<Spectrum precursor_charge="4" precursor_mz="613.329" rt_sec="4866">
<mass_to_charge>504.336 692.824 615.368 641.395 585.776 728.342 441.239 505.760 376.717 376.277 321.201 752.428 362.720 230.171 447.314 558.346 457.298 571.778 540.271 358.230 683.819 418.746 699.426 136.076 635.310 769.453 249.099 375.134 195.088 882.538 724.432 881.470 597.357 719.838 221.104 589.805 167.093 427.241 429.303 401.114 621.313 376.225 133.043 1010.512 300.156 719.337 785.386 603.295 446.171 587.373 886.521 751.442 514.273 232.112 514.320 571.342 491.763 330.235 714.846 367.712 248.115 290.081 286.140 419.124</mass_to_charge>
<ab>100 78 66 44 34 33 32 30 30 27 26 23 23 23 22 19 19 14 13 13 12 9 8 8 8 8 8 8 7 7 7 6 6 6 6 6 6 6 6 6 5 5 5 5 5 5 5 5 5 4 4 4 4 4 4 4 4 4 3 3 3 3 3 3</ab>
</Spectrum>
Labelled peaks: {"376.277": "y1", "447.314": "y2", "504.336": "y3", "641.395": "y4", "321.201": "y4^2+", "769.453": "y5", "882.538": "y6", "358.230": "b2", "457.298": "b3", "558.346": "b4", "615.368": "b5", "752.428": "b6", "376.717": "b6^2+", "881.470": "b7", "441.239": "b7^2+", "1010.512": "b8", "505.760": "b8^2+", "585.776": "b9^2+", "635.310": "b10^2+", "692.824": "b11^2+", "728.342": "b12^2+", "597.357": "b5-H2O", "367.712": "b6-H2O^2+", "683.819": "b11-H2O^2+", "719.337": "b12-H2O^2+", "330.235": "a2", "429.303": "a3", "587.373": "a5", "724.432": "a6", "167.093": "int. GH-CO", "195.088": "int. GH", "286.140": "int. VDA", "290.081": "int. EC[Carbamidomethyl]", "300.156": "int. DAL", "375.134": "int. C[Carbamidomethyl]VD", "401.114": "int. EEC[Carbamidomethyl]-H2O", "419.124": "int. EEC[Carbamidomethyl]", "446.171": "int. C[Carbamidomethyl]VDA", "133.043": "immonium C(cam)", "230.171": "intact tag", "719.838": "b12-H2O^2+ M+1"}
Best hit: [TMT6plex]-GAVTGHEEC[Carbamidomethyl]VDALLQHGAK[TMT6plex]
Estimated confidence: 99%
Modified residues: a TMT 6/10/11-plex tag on the N-terminus, carbamidomethylation on C9 and a TMT 6/10/11-plex tag on K19; Molecular formula: C99[13C]8H174N28[15N]2O33S; Monoisotopic mass: 2449.2789 Da; Intensity explained: 83%; Source protein: Serine/threonine-protein phosphatase 6 regulatory ankyrin repeat subunit A (Ankrd28, Q505D1); Taxon: Mus musculus; Observed mass: 2449.287 Da

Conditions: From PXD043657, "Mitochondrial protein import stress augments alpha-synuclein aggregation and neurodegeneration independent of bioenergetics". The origin of the sample is Mus musculus. The sample: material: spinal cord, Triton X-100 insoluble fraction; extract: 0.5% Triton X-100 insoluble fraction. The sample was digested using trypsin. Spectra were acquired on Orbitrap Fusion Lumos.